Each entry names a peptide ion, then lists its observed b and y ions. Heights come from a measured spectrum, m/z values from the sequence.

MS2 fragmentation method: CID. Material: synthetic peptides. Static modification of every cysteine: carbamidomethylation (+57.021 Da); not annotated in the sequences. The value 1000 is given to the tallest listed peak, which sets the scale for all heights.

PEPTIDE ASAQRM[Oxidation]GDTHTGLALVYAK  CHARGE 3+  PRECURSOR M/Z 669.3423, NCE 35
<peaks>
218.150: 34 "y2"
230.114: 4 "b3"
331.158: 5 "b6++"
358.172: 9 "b4"
381.213: 132 "y3"
389.247: 9 "y7++"
417.182: 22 "b8++"
467.706: 26 "b9++"
480.282: 63 "y4"
514.273: 76 "b5"
536.235: 282 "b10++"
536.811: 282 "y10++"
587.335: 941 "y11++"
593.366: 90 "y5"
615.270: 68 "b12++"
644.848: 20 "y12++"
661.309: 67 "b6"
664.403: 82 "y6"
673.359: 13 "y13++"
707.331: 175 "b14++"
718.330: 18 "b7"
746.877: 24 "y14++"
763.873: 320 "b15++"
777.487: 71 "y7"
813.407: 320 "b16++"
833.357: 1000 "b8"
834.508: 903 "y8"
888.957: 10 "y16++"
894.939: 223 "b17++"
924.475: 14 "y17++"
930.457: 189 "b18++"
934.405: 75 "b9"
935.556: 492 "y9"
1071.464: 7 "b10"
1072.615: 26 "y10"
1172.511: 3 "b11"
1173.663: 7 "y11"
1229.533: 1 "b12"
1526.738: 1 "b15"
</peaks>

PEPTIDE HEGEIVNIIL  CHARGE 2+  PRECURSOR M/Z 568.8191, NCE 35
<peaks>
245.186: 77 "y2"
267.109: 1 "b2"
324.130: 1 "b3"
333.166: 1 "b6++"
358.270: 10 "y3"
390.188: 6 "b7++"
446.730: 233 "b8++"
453.173: 8 "b4"
472.313: 23 "y4"
503.272: 1000 "b9++"
665.325: 26 "b6"
684.465: 2 "y6"
779.368: 19 "b7"
870.529: 1 "y8"
892.452: 212 "b8"
1005.536: 26 "b9"
</peaks>

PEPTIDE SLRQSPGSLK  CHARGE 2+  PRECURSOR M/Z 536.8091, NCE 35
<peaks>
201.123: 54 "b2"
260.197: 168 "y2"
347.229: 70 "y3"
357.224: 184 "b3"
363.698: 12 "b7++"
404.250: 757 "y4"
407.214: 139 "b8++"
436.751: 113 "y8++"
463.756: 88 "b9++"
485.283: 75 "b4"
493.293: 44 "y9++"
501.303: 488 "y5"
572.315: 399 "b5"
588.335: 93 "y6"
669.368: 157 "b6"
716.394: 138 "y7"
726.389: 170 "b7"
813.421: 660 "b8"
872.495: 38 "y8"
926.505: 1000 "b9"
</peaks>

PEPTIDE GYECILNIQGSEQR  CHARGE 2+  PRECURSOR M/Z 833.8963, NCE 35
<peaks>
303.178: 74 "y2"
350.135: 17 "b3"
409.212: 1 "y7++"
432.220: 123 "y3"
466.233: 9 "y8++"
510.165: 42 "b4"
519.252: 177 "y4"
522.775: 5 "y9++"
576.274: 1000 "y5"
579.317: 17 "y10++"
623.249: 203 "b5"
659.333: 125 "y11++"
704.332: 970 "y6"
723.854: 109 "y12++"
736.333: 395 "b6"
805.386: 65 "y13++"
817.416: 346 "y7"
850.376: 82 "b7"
931.459: 800 "y8"
963.460: 421 "b8"
1044.543: 583 "y9"
1091.519: 416 "b9"
1148.541: 102 "b10"
1157.627: 99 "y10"
1235.573: 92 "b11"
1317.658: 62 "y11"
1364.615: 55 "b12"
1446.701: 3 "y12"
1492.674: 54 "b13"
</peaks>